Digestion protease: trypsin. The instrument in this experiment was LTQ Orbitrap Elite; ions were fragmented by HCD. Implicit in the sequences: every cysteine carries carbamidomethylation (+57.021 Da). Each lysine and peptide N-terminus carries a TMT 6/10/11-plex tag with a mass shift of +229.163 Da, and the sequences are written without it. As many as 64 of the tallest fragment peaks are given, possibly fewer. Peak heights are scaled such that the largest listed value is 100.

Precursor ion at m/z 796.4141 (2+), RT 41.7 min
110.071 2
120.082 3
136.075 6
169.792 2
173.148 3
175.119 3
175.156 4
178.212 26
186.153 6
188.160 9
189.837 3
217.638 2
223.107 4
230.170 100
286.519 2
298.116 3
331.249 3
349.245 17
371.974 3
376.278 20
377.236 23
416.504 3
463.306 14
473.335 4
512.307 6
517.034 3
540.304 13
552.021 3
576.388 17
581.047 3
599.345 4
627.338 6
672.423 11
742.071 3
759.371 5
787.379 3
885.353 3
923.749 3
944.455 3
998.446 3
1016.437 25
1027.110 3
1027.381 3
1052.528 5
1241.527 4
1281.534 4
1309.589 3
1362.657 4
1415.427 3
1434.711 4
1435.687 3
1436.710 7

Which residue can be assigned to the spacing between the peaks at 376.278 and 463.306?
They sit 87.028 apart, and that matches serine (S) (residue mass 87.032).

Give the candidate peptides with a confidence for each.
FYSCNDLSK (99%)

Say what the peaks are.
376.278 [y1], 463.306 [y2], 576.388 [y3], 1052.528 [y7], 377.236 [b1], 540.304 [b2], 627.338 [b3], 787.379 [b4], 1016.437 [b6], 349.245 [a1], 512.307 [a2], 599.345 [a3], 759.371 [a4], 120.082 [immonium F], 136.075 [immonium Y], 230.170 [whole tag]